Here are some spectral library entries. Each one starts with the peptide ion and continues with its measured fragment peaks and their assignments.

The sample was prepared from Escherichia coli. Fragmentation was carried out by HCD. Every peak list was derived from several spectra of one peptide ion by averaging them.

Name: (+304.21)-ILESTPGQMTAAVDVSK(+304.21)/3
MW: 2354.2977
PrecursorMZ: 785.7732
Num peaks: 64
101.072 266 imm(Q)
102.056 129 imm(E)
104.054 333 imm(M)
110.072 328
136.076 200
139.087 257
141.094 198
141.103 174
143.101 367
145.101 370
145.110 217
147.109 354
149.117 273
155.082 158
157.098 152
161.111 142
163.099 192
163.112 167
165.118 120
166.103 435
172.109 388
173.093 142
175.120 411
201.184 850
203.185 269
205.191 310
212.104 184
215.085 123
219.194 697
221.195 214
223.202 275
255.146 174
259.094 304
283.142 748 int(PGQ)
305.211 452 intact tag
323.222 241
374.232 127
390.300 129 a1
418.295 999 b1
440.280 132
451.318 580 y1
468.276 352
480.193 109
497.220 261
531.381 255 b2
538.350 663 y2
631.341 117
637.419 343 y3
660.426 308 b3
708.380 128
729.445 114 b4-H2O
747.457 181 b4
752.446 525 y4
787.440 186
820.503 106 a5
830.494 408 b5-H2O
848.505 871 b5
851.517 296 y5
922.554 202 y6
1002.575 111 b7
1103.701 188
1130.639 329 b8
1151.645 381
1265.725 380
Confidence in the match: high, 99%

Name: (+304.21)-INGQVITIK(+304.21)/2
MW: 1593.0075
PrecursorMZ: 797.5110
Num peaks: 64
139.087 152
141.094 129
141.103 197
143.102 314
143.111 88
145.101 391
145.111 162
146.097 82
147.109 283
149.117 162
157.098 54
159.105 55
161.112 105
163.112 144
165.119 89
166.103 65
187.128 73
188.111 81
201.184 999
203.185 189
205.192 247
219.195 674
221.196 142
223.202 155
233.133 52
245.166 190
251.144 69
273.162 249
300.132 102 int(NGQ)
304.231 85
305.212 392 intact tag
390.302 139 a1
399.201 69 int(NGQV)
418.297 565 b1
451.319 596 y1
461.303 47
508.341 231
532.341 224 b2
564.404 147 y2
589.363 113 b3
606.391 55
623.370 78
665.452 248 y3
689.427 84 a4
717.423 431 b4
777.443 333
778.557 130
788.501 115 p-H2O^2
816.491 370 b5
818.547 144
877.607 66 y5
929.576 225 b6
1012.615 144 b7-H2O
1030.627 112 b7
1062.688 70 y7
1125.700 63 b8-H2O
1143.706 63 b8
1176.732 125 y8
1272.791 54
1289.819 283
1375.836 61
1376.829 64
1433.910 46
1451.923 51
Confidence in the match: high, 99%

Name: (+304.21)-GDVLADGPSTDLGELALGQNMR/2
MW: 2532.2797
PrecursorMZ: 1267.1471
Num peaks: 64
139.086 28
140.852 25
141.093 23
141.102 35
143.101 55
145.100 58
145.111 38
147.109 48
149.117 45
158.092 25 y1-NH3
175.120 114 y1
184.317 27
184.429 28
201.184 145
203.185 40
205.191 40
219.194 95
221.195 23
223.202 26
305.211 52 intact tag
306.160 35 y2
358.145 26
362.232 176 b1
379.260 25
403.177 48 y3-NH3
405.276 45
420.203 33 y3
476.259 44
477.260 999 b2
548.262 22 y4
548.336 76 a3
575.338 29
576.329 413 b3
605.285 133 y5
661.417 52 a4
689.413 338 b4
718.370 70 y6
760.451 189 b5
789.404 71 y7
796.449 30
874.479 22
876.480 199
902.491 102 y8
932.498 79 b7
938.502 23
1088.561 82 y10
1201.641 259 y11
1258.154 31 p-H2O^2
1258.656 69 p-H2O^2 13C
1316.666 49 y12
1332.658 55 b11
1417.722 24 y13
1418.732 24 y13 13C
1601.794 90 y15
1640.808 26 y16-H2O
1641.814 42 y16-NH3
1658.828 506 y16
1773.851 101 y17
1844.877 106 y18
1957.964 67 y19
2057.070 52
2058.043 77
2229.083 71
2230.091 114
Confidence in the match: high, 99%

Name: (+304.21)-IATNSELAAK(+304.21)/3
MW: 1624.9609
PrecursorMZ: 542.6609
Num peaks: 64
101.071 115
102.055 481 imm(E)
104.053 105
110.072 215
129.102 160
130.087 96
136.076 250
139.087 245
141.093 166
141.103 420
143.100 274
145.101 372
145.110 156
147.109 330
149.116 187
153.109 129
157.097 188
157.134 96
158.081 231
159.104 176
160.088 199
161.111 287
162.095 308
163.098 635
163.111 242
165.118 313
166.102 868
169.097 157
175.119 257
183.076 81
187.126 75
188.111 187
199.072 194
201.184 954
203.184 283
205.191 318
213.087 79
217.082 93
219.194 926
221.195 192
223.201 260
233.131 145
259.093 219
284.125 415
305.210 478 intact tag
321.202 219
323.222 298
387.225 226
390.299 119 a1
404.279 124
418.294 907 b1
451.316 999 y1
451.748 88
489.332 705 b2
522.354 719 y2
572.369 107 b3-H2O
590.381 179 b3
593.391 548 y3
704.422 301 b4
706.470 140 y4
773.442 203 b5-H2O
791.454 219 b5
892.498 113
921.498 272
Confidence in the match: high, 99%

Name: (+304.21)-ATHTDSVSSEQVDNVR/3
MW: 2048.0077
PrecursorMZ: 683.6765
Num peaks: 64
101.072 75 imm(Q)
110.072 999 imm(H)
139.087 115
141.094 105
141.103 149
143.101 182
145.101 236
145.110 99
147.109 195
149.117 152
157.098 84
158.082 138
159.104 88
160.088 181
161.111 174
162.096 157
163.099 485
163.112 235
165.118 237
166.102 938
175.120 567 y1
189.090 83 int(TD-CO)
201.184 629
203.185 161
205.191 208
217.083 93 int(TD)
219.194 529
221.195 104
223.202 134
265.085 108
286.105 76
290.147 280
293.684 159
298.674 79 b3-H2O^2
305.209 189 intact tag
307.681 202 b3^2
323.222 388
335.200 103
358.206 184 b4^2
359.029 152
376.248 381 b1
388.233 286 y3
406.715 181 b5-H2O^2
415.720 413 b5^2
433.267 119
441.224 148
450.230 467 b6-H2O^2
451.319 115
459.234 257 b6^2
459.288 115 b2-H2O
477.298 277 b2
485.773 87
499.767 84 b7-H2O^2
503.259 121 y4
602.328 107 y5
614.357 90 b3
675.859 88
730.388 154 y6
859.430 82 y7
946.464 186 y8
963.478 83
1033.497 348 y9
1064.529 240
1219.610 95 y11
Confidence in the match: high, 99%

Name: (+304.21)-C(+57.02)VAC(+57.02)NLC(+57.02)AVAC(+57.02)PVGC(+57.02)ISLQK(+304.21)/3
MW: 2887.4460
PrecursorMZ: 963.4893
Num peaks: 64
133.044 879 imm(C(cam))
139.088 171
141.104 134
143.102 229
143.119 112 int(VA-CO)
145.102 210
145.111 153
147.110 218
149.118 128
169.135 583 int(PV-CO)
171.114 142 int(VA)
197.130 230 int(PV)
201.185 422
203.186 122
204.082 130 int(AC(+57.02)-CO)
205.192 117
218.062 143 int(GC(+57.02))
219.195 424
221.196 128
223.203 133
232.077 326 int(AC(+57.02))
254.152 228 int(PVG)
259.096 117
275.083 117 int(C(+57.02)N)
305.213 337 intact tag
318.180 171
323.174 141
331.147 212 int(VAC(+57.02))
357.163 279 int(C(+57.02)PV)
386.189 153
409.712 143
414.185 248 int(C(+57.02)PVG)
451.320 685 y1
455.218 242
465.245 434 b1
497.762 119
511.761 999
520.274 112
537.760 171
546.272 452
562.355 231 y2-NH3
564.314 487 b2
579.381 345 y2
581.791 235
591.777 138
627.295 121
636.356 126
653.385 163 y9^2
692.464 253 y3
779.498 657 y4
795.382 272 b4
892.586 177 y5
909.427 756 b5
1023.515 291
1052.615 122 y6
1091.531 120
1109.637 464 y7
1182.547 249 b7
1253.586 499 b8
1305.760 591 y9
1352.653 289 b9
1423.687 262 b10
1465.792 138 y10
1583.730 146 b11
Confidence in the match: high, 99%